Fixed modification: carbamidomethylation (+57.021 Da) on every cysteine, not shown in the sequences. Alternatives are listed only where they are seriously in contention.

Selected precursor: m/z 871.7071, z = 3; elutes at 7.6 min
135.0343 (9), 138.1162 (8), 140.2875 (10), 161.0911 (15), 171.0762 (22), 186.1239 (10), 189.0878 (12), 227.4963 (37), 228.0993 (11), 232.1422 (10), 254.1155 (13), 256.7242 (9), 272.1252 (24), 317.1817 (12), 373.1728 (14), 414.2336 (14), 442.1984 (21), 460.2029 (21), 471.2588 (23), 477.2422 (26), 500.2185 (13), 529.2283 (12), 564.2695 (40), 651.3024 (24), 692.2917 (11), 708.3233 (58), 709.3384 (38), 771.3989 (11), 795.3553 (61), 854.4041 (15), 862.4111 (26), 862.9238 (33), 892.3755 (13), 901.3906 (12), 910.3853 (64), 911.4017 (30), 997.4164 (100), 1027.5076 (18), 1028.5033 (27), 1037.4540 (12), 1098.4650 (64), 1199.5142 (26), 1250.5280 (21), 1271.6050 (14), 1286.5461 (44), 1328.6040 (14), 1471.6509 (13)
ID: TSTTSSTGSSGTSGGASTTSDSGSSGTSGR [probable, 90%]
Modified residues: none
Formula: C95H161N33O53
Calculated mass: 2612.0917 Da
Mass error: +3.0 ppm
Species: Bos taurus
Residues whose order the peaks leave open: T1-S2, T3-S13, G15-A16, S17-T18, G26-S28, G29-R30
Peak annotations: 161.0911 (a2); 171.0762 (b2-H2O); 189.0878 (b2); 232.1422 (y2); 272.1252 (b3-H2O); 373.1728 (b4-H2O); 460.2029 (b5-H2O); 477.2422 (y5); 564.2695 (y6); 651.3024 (y7); 708.3233 (y8); 795.3553 (y9); 892.3755 (y10-H2O); 910.3853 (y10); 997.4164 (y11); 1037.4540 (b12-H2O); 1098.4650 (y12); 1199.5142 (b14); 1286.5461 (y14); 1471.6509 (y17)

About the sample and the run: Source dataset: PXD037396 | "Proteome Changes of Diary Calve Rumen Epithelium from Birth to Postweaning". The material is from Bos taurus. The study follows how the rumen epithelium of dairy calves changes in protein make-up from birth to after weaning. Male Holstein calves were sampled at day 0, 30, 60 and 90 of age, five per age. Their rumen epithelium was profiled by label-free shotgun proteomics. Sample conditions: strain: Holstein; material: rumen epithelium. Peptides were produced with trypsin as the protease. Peptides were fragmented with HCD and the spectra were recorded on Q Exactive HF.